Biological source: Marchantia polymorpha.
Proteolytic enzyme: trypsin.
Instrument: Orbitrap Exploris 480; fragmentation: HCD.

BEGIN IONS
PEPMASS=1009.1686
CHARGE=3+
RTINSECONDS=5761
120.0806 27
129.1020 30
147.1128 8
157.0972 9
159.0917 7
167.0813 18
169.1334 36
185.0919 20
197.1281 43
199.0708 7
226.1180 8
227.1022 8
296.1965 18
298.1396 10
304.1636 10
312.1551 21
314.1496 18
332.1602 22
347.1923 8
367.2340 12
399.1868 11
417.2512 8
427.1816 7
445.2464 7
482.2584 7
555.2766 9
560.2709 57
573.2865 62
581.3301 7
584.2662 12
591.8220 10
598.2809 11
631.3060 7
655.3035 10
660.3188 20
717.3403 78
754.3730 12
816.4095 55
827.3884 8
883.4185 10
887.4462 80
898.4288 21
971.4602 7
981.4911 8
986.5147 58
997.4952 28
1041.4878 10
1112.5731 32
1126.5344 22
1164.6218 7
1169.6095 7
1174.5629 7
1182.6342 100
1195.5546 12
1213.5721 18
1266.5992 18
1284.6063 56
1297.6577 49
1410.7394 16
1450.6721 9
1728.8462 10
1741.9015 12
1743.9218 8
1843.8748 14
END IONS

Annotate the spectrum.
| m/z | ion |
|---|---|
| 147.1128 | y1 |
| 347.1923 | y3 |
| 573.2865 | y5 |
| 660.3188 | y6 |
| 717.3403 | y7 |
| 816.4095 | y8 |
| 887.4462 | y9 |
| 986.5147 | y10 |
| 1182.6342 | y12 |
| 591.8220 | y12(2+) |
| 1297.6577 | y13 |
| 1410.7394 | y14 |
| 1741.9015 | y17 |
| 555.2766 | b5 |
| 827.3884 | b8 |
| 898.4288 | b9 |
| 997.4952 | b10 |
| 1126.5344 | b11 |
| 1213.5721 | b12 |
| 1284.6063 | b13 |
| 1728.8462 | b17 |
| 1843.8748 | b18 |
| 129.1020 | y1-H2O |
| 1164.6218 | y12-H2O |
| 226.1180 | b2-H2O |
| 227.1022 | b2-NH3 |
| 1195.5546 | b12-H2O |
| 598.2809 | b12-H2O(2+) |
| 1266.5992 | b13-H2O |
| 1450.6721 | b15-H2O |
| 157.0972 | internal-VG |
| 167.0813 | internal-PS-H2O |
| 169.1334 | internal-PV-CO |
| 185.0919 | internal-PS |
| 197.1281 | internal-PV |
| 296.1965 | internal-PVV |
| 298.1396 | internal-PEA |
| 312.1551 | internal-PVD |
| 314.1496 | internal-PSF-H2O |
| 332.1602 | internal-PSF |
| 367.2340 | internal-PVVA |
| 399.1868 | internal-PVDS |
| 427.1816 | internal-PEAE |
| 445.2464 | internal-PSFI |
| 560.2709 | internal-PSFID |
| 584.2662 | internal-PVDSGQ |
| 120.0806 | F immonium |

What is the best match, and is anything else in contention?
DKPVDSGQAVESAPSFIDPVVAVGSPEAEK, 99%

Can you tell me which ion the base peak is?
What appears at m/z 1182.6342 is y12, namely the last 12 residues (PVVAVGSPEAEK), charge 1+.

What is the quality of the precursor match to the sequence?
-2.9 ppm, based on a calculated m/z of 1009.1715.

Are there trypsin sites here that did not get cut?
No, none.

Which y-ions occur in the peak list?
y1, y3, y5, y6, y7, y8, y9, y10, y12, y13, y14 and y17.